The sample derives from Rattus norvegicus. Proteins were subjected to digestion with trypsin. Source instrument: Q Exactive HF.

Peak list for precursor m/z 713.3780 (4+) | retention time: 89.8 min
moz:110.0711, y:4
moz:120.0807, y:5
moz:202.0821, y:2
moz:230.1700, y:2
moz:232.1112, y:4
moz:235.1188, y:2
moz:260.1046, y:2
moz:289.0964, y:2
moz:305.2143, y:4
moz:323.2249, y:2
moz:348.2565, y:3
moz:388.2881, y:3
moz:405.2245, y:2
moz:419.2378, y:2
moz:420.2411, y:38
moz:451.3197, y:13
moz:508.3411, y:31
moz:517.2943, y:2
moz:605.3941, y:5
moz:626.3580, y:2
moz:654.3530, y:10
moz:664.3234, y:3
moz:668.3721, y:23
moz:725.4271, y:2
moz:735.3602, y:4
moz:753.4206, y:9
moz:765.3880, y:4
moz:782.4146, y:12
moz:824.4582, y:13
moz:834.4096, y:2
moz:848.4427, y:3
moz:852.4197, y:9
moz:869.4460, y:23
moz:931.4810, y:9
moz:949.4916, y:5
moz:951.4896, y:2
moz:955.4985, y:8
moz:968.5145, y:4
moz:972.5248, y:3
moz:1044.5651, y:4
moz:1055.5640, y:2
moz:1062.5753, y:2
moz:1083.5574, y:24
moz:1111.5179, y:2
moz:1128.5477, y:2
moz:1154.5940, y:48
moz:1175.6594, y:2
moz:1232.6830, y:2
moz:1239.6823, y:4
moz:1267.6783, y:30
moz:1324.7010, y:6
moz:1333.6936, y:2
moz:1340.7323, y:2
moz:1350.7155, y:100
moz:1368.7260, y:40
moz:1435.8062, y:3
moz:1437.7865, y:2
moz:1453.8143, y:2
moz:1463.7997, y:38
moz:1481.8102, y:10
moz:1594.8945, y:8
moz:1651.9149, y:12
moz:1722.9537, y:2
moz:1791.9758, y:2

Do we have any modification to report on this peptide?
Yes, record a TMTpro tag on the N-terminus, carbamidomethylation on C15, carbamidomethylation on C19 and a TMTpro tag on K21.

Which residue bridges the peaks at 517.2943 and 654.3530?
A residue mass of 137.0589, that of histidine (H), matches the observed gap of 137.0587.

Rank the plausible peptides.
(tmtpro)-DPHVAMQALTLLGAC(cam)VSNC(cam)GK(tmtpro) [99%]

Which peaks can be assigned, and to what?
451.32 is y1+; 508.34 is y2+; 668.37 is y3+; 782.41 is y4+; 869.45 is y5+; 968.51 is y6+; 1128.55 is y7+; 420.24 is b1+; 517.29 is b2+; 654.35 is b3+; 753.42 is b4+; 824.46 is b5+; 955.50 is b6+; 1083.56 is b7+; 1154.59 is b8+; 1267.68 is b9+; 1368.73 is b10+; 1481.81 is b11+; 1594.89 is b12+; 1651.91 is b13+; 1722.95 is b14+; 765.39 is y4-NH3+; 852.42 is y5-NH3+; 951.49 is y6-NH3+; 1111.52 is y7-NH3+; 1350.72 is b10-H2O+; 1463.80 is b11-H2O+; 626.36 is a3+; 725.43 is a4+; 1055.56 is a7+; 1239.68 is a9+; 1340.73 is a10+; 1453.81 is a11+; 202.08 is int(SN); 232.11 is int(MQ-CO); 235.12 is int(PH); 260.10 is int(MQ); 289.10 is int(GAC(cam)); 405.22 is int(PHVA); 664.32 is int(PHVAMQ); 110.07 is imm. H; 305.21 is cleaved tag

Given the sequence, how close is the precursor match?
Against the calculated m/z of 713.3785, the error is -0.6 ppm.